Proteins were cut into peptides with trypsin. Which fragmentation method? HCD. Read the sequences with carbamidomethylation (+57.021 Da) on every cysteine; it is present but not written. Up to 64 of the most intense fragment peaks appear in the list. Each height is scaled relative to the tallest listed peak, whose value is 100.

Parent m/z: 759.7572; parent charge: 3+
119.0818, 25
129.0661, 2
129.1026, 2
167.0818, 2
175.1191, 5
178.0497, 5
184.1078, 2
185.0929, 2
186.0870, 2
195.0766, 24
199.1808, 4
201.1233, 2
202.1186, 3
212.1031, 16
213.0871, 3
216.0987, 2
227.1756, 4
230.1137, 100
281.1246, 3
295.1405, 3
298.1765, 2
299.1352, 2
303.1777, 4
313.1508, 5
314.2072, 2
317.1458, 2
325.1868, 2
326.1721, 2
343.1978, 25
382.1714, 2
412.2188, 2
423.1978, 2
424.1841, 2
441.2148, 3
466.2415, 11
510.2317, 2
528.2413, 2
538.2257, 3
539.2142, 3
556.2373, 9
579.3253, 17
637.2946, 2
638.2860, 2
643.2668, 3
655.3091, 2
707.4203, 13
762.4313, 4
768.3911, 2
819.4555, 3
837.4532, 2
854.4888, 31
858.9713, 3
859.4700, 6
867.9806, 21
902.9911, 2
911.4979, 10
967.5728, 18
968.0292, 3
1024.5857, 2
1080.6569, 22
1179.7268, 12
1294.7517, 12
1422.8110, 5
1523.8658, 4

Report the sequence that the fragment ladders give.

With a charge of 3+, the precursor at m/z 759.7572 amounts to 2276.250 Da as a neutral molecule.

y series, read from the C-terminus, beginning at water plus a proton (19.018):
y1 175.1191: +156.1013 = R
y2 303.1777: +128.0586 = Q
y3 466.2415: +163.0638 = Y
y4 579.3253: +113.0838 = L/I
y5 707.4203: +128.0950 = K
y6 854.4888: +147.0685 = F
y7 967.5728: +113.0840 = L/I
y8 1080.6569: +113.0841 = L/I
y9 1179.7268: +99.0699 = V
y10 1294.7517: +115.0249 = D
y11 1422.8110: +128.0593 = Q
y12 1523.8658: +101.0548 = T
The gap from the last y ion to the whole peptide (MH+) is 753.39, which corresponds to a gap (residues unknown)

b ions: N-terminus first, starting mass one proton (1.007):
b2 230.1137: +229.1064 = perhaps Q + T (order unknown)
b3 343.1978: +113.0841 = L/I

b 343.1978 plus y 1523.8658 differs from the neutral mass plus two protons by 411.20 = a gap (residues unknown)

Combined: [229.1064]L[411.20]TQDVLLFKLYQR. These steps give only the mass of each gap. Each L may be isoleucine.

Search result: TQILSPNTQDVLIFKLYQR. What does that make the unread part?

229.1064 = TQ (calculated 229.106)
411.20 = LSPN (calculated 411.212)
Peptide mass: 2276.253 Da (calculated).

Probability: 0.99
Ions assigned:
int(SP-H2O) 167.0818
y1 175.1191
int(SP) 185.0929
int(IL-CO) 199.1808
int(LS) 201.1233
a2 202.1186
b2-H2O 212.1031
b2-NH3 213.0871
int(NT) 216.0987
int(IL) 227.1756
b2 230.1137
int(SPN-H2O) 281.1246
int(PNT-H2O) 295.1405
int(LSP) 298.1765
int(SPN) 299.1352
y2 303.1777
int(PNT) 313.1508
int(ILS) 314.2072
b3-H2O 325.1868
b3-NH3 326.1721
b3 343.1978
int(LSPN) 412.2188
y3 466.2415
int(PNTQD) 556.2373
y4 579.3253
int(PNTQDV) 655.3091
y5 707.4203
y12++ 762.4313
y13++ 819.4555
b8-H2O 837.4532
y6 854.4888
y14-H2O++ 858.9713
y14-NH3++ 859.4700
y14++ 867.9806
y15-NH3++ 902.9911
y15++ 911.4979
y7 967.5728
y17++ 1024.5857
y8 1080.6569
y9 1179.7268
y10 1294.7517
y11 1422.8110
y12 1523.8658